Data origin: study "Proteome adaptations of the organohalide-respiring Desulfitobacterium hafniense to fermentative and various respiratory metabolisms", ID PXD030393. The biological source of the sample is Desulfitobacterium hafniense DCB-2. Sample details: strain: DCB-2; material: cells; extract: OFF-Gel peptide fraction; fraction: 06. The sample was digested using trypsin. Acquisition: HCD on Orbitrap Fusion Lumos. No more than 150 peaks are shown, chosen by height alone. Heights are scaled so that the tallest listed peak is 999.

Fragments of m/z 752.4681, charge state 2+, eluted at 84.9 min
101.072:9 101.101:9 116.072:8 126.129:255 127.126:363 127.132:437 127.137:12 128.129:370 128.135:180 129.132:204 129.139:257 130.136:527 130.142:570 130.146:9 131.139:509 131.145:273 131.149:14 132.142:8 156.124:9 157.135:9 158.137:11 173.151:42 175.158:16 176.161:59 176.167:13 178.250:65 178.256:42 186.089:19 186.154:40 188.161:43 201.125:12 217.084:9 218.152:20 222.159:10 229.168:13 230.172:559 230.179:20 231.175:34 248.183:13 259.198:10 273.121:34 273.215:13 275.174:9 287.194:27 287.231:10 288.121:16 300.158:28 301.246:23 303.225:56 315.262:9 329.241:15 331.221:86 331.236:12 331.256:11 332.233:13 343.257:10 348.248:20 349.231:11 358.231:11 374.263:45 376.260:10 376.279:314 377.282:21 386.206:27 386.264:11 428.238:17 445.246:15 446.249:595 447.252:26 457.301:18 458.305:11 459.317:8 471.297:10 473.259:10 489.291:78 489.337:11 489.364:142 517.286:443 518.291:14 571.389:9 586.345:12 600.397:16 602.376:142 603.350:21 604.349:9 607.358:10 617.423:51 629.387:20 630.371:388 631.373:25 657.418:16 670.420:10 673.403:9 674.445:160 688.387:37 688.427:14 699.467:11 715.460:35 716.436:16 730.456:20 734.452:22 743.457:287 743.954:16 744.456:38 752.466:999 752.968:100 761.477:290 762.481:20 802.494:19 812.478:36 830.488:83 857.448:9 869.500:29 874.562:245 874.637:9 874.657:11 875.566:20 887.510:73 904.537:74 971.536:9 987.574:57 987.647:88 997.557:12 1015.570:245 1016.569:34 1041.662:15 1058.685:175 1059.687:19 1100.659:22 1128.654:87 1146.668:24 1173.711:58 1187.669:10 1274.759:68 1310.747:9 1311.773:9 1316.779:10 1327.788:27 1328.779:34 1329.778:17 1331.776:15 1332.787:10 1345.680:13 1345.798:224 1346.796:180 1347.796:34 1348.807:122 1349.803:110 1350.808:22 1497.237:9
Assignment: [TMT6plex]-TDAILSGQIK[TMT6plex]
Match confidence: almost certain, 99%
Molecular formula: C61[13C]8H120N14[15N]2O20
Monoisotopic mass: 1502.9074 Da
Intensity explained: 83%
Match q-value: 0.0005
Protein: Carbon monoxide dehydrogenase (Dhaf_2798, B8FXA3)
Protein positions: 450-459
Neutral mass: 1502.922 Da
Peptide ends: one end was not made by the enzyme
Order taken from the database: none
Peak assignments: y1 at 376.279; y2 at 489.364; y3 at 617.423; y4 at 674.445; y5 at 761.477; y6 at 874.562; y7 at 987.647; y8 at 1058.685; y9 at 1173.711; b1 at 331.221; b2 at 446.249; b3 at 517.286; b4 at 630.371; b5 at 743.457; b6 at 830.488; b7 at 887.510; b8 at 1015.570; b9 at 1128.654; y3-NH3 at 600.397; y4-NH3 at 657.418; y8-NH3 at 1041.662; b2-H2O at 428.238; b6-H2O at 812.478; b7-H2O at 869.500; b8-H2O at 997.557; a1 at 303.225; a3 at 489.291; a4 at 602.376; a5 at 715.460; a6 at 802.494; a8 at 987.574; a9 at 1100.659; precursor²⁺ at 752.466; int. GQ at 186.089; int. LS at 201.125; int. SGQ at 273.121; int. DAI at 300.158; int. LSGQ at 386.206; immonium Q at 101.072; cleaved tag at 230.172; tag reporter at 126.129; tag reporter at 127.126; tag reporter at 127.132; tag reporter at 127.137; tag reporter at 128.129; tag reporter at 128.135; tag reporter at 129.132; tag reporter at 129.139; tag reporter at 130.136; tag reporter at 130.142; tag reporter at 130.146; tag reporter at 131.139; tag reporter at 131.145; tag reporter at 131.149; tag reporter M+1 at 132.142; cleaved tag M+1 at 231.175; y1 M+1 at 377.282; b2 M+1 at 447.252; b3 M+1 at 518.291; b4 M+1 at 631.373; b5 M+1 at 744.456; precursor²⁺ M+1 at 752.968; y5 M+1 at 762.481; y6 M+1 at 875.566; b8 M+1 at 1016.569; y8 M+1 at 1059.687